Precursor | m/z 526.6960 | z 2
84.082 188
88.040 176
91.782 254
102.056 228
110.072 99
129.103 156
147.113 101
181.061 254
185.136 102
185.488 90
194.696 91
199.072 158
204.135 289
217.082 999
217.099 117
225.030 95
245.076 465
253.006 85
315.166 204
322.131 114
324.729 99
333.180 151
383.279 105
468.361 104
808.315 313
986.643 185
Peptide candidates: {"DEDEC(+57.02)AEGK": "99%"}
Modified residues: carbamidomethylation on C5
Chemical formula: C39H61N11O21S
Precursor error: +1.0 ppm
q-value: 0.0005
Species: Mus musculus
Neutral mass: 1051.377 Da
Marked peaks:
* 84.08 = imm K-17
* 88.04 = a1
* 102.06 = imm E
* 129.10 = y1-18
* 147.11 = y1
* 204.14 = y2
* 217.08 = a2
* 245.08 = b2
* 315.17 = y3-18
* 333.18 = y3
* 808.32 = y7

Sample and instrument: Sample source (organism): Mus musculus. Conditions of this sample: material: retina; genotype: Pde6b rd10 homozygous; health: retinitis pigmentosa model; time: postnatal day 38; setting: dark rearing to postnatal day 28, then cyclic light rearing for 9 days; sex: male. The protease used was trypsin. Spectra were acquired by HCD fragmentation; the instrument was Q Exactive.